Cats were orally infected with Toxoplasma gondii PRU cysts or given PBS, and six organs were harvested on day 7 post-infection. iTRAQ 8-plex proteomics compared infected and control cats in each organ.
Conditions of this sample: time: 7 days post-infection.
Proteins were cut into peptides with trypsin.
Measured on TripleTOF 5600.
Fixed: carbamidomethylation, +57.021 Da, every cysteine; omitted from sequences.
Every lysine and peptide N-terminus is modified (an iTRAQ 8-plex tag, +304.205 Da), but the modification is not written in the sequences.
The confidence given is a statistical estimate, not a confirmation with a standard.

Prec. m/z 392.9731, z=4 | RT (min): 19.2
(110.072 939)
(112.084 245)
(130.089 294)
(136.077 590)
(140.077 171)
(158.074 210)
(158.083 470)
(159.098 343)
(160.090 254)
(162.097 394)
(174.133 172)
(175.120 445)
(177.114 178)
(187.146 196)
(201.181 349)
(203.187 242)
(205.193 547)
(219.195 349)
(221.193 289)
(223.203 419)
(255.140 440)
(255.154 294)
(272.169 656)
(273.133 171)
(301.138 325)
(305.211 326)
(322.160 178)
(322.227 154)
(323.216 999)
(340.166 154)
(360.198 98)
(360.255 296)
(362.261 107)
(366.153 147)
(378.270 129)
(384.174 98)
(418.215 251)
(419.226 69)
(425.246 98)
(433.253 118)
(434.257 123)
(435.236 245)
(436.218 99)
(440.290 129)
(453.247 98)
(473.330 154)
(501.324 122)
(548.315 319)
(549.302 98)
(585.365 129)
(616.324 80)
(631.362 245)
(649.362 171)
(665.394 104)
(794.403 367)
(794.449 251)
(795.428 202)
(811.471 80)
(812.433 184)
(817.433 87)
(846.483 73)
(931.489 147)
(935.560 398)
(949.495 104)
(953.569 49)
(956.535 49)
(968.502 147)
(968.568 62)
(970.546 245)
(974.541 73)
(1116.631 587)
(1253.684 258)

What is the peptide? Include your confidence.
- ITTHYTIYPR	very strong

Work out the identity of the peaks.
110.072 imm(H) | 136.077 imm(Y) | 175.120 y1 | 255.140 y2-NH3 | 272.169 y2 | 305.211 whole tag | 418.215 y3-NH3 | 435.236 y3 | 501.324 b2-H2O | 548.315 y4 | 631.362 y5-H2O | 649.362 y5 | 812.433 y6 | 931.489 y7-H2O | 949.495 y7 | 1116.631 b7-H2O

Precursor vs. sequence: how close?
The calculated m/z is 392.9739, so the error is -2.1 ppm.

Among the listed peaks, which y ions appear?
y1, y2, y3, y4, y5, y6 and y7.

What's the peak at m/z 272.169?
Identity of m/z 272.169: y2 - the last 2 residues (PR), charge 1+.